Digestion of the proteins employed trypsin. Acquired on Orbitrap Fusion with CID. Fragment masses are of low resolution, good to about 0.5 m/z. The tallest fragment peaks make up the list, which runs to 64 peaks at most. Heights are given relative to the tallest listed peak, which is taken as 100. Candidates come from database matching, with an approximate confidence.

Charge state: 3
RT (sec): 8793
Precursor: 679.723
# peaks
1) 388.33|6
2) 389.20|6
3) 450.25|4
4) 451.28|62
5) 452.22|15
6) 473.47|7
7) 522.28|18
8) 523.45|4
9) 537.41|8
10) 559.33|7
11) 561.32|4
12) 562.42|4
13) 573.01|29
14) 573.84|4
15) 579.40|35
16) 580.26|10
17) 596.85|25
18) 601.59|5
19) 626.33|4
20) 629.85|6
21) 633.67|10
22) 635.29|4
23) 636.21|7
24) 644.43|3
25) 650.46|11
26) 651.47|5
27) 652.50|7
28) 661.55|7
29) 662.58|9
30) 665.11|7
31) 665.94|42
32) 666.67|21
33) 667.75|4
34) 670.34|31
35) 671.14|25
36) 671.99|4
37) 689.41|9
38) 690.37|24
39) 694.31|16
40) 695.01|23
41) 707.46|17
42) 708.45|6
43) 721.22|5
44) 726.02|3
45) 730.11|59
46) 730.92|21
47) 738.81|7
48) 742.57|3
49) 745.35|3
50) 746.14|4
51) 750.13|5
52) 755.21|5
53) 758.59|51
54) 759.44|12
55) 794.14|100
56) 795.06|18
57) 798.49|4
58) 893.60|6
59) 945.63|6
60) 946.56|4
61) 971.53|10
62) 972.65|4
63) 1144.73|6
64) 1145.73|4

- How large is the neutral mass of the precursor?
  In daltons, 2036.147, from (m/z − 1.00728) × 3.

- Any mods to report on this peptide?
  Yes - a TMTpro tag on the N-terminus and a TMTpro tag on K14.

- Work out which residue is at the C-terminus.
  It is lysine (K).

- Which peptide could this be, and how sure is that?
  [+304.2071]-DLGELLQAWGAGAK[+304.2071]
Assignment confidence: very high, 99%

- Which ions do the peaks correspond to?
  y1 at 451.28 | y1 iso1 at 452.22 | y2 at 522.28 | y2 iso1 at 523.45 | b7²⁺ at 537.41 | b8²⁺ at 573.01 | y3 at 579.40 | y3 iso1 at 580.26 | y4 at 650.46 | y4 iso1 at 651.47 | b9²⁺ at 665.94 | y5-H2O at 689.41 | y5-NH3 at 690.37 | b10²⁺ at 694.31 | y5 at 707.46 | y5 iso1 at 708.45 | b11²⁺ at 730.11 | b12²⁺ at 758.59 | b13²⁺ at 794.14 | y6 at 893.60 | b6 at 945.63 | b6 iso1 at 946.56 | b8 at 1144.73 | b8 iso1 at 1145.73

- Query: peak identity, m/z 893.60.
  The ion at m/z 893.60 is y6, corresponding to the last 6 residues (WGAGAK), charge 1+.

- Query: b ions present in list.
  b6, b7, b8, b9, b10, b11, b12 and b13.

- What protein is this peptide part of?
  Coiled-coil domain-containing protein 22 (CCDC22, O60826), residues 271 to 284.